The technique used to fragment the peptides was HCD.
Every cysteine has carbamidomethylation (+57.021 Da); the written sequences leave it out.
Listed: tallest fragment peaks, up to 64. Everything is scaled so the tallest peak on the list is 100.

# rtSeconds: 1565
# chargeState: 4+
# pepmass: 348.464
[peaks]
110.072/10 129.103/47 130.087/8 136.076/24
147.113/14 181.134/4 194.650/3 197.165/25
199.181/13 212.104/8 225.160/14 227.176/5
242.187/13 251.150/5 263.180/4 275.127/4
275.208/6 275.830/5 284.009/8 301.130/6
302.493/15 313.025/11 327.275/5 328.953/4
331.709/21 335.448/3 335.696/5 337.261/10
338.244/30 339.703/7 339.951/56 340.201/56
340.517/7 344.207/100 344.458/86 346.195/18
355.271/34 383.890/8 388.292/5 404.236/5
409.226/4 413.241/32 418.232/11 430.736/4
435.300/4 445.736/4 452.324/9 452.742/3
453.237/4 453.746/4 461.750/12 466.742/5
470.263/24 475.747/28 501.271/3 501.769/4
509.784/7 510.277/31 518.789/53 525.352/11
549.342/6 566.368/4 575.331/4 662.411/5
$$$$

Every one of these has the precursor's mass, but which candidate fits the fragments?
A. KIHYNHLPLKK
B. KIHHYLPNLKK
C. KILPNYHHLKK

Selected: C, KILPNYHHLKK.

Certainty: firm
Interpreted peaks: y1 at 147.113, y2 at 275.208, y3 at 388.292, y3^2 at 194.650, y4 at 525.352, y4^2 at 263.180, y5 at 662.411, y5^2 at 331.709, y6^2 at 413.241, y6^3 at 275.830, y7^2 at 470.263, y8^2 at 518.789, y8^3 at 346.195, y9^2 at 575.331, y9^3 at 383.890, b2 at 242.187, b3 at 355.271, b4 at 452.324, b5 at 566.368, y1-H2O at 129.103, y1-NH3 at 130.087, y7-NH3^2 at 461.750, y8-NH3^2 at 510.277, b2-NH3 at 225.160, b3-H2O at 337.261, b3-NH3 at 338.244, b4-NH3 at 435.300, b5-NH3 at 549.342, a3 at 327.275, precursor-NH3^4 at 344.207, IL-CO internal at 199.181, PN internal at 212.104, IL internal at 227.176, HL internal at 251.150, HH internal at 275.127, YH internal at 301.130, H immonium at 110.072, Y immonium at 136.076, precursor-NH3^4 iso1 at 344.458